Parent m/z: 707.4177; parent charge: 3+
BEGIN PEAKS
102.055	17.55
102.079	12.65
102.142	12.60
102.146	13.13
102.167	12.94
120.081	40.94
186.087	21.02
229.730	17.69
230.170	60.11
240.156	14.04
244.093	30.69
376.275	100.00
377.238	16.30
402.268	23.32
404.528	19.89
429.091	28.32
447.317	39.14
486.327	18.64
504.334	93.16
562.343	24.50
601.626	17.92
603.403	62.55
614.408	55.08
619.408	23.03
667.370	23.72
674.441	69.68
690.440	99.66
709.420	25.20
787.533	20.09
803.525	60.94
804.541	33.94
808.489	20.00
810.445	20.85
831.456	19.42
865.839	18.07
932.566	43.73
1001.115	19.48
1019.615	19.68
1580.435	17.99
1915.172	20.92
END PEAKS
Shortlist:
#1 [TMT6plex]-IYLAIESANELAVQK[TMT6plex] [secure]
Explained intensity: 55%
Backbone bonds with an ion: 9 of 14
Protein: Probable ATP-dependent RNA helicase DDX46 (Ddx46, Q62780)
Protein positions: 987-1001
Protein's organism: Rattus norvegicus
Residues whose order the peaks leave open: I1-L3, S7-E10
Peaks accounted for: y1 = 376.275, y2 = 504.334, y3 = 603.403, y4 = 674.441, y5 = 787.533, b3 = 619.408, b4 = 690.440, b5 = 803.525, b6 = 932.566, y2-H2O = 486.327, internal AN = 186.087, internal NE = 244.093, imm(E) = 102.055, tag ion = 230.170

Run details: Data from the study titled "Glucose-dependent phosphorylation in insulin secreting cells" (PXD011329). Taxonomy: Rattus norvegicus. Recorded for this sample: strain: INS-1E; material: cell lysate; medium: Krebs-Ringer bicarbonate HEPES buffer; multiplexed conditions: high glucose 16.7 mM and low glucose 2.5 mM at 5, 30 and 60 min. The protease here was trypsin. Spectra from LTQ Orbitrap Elite.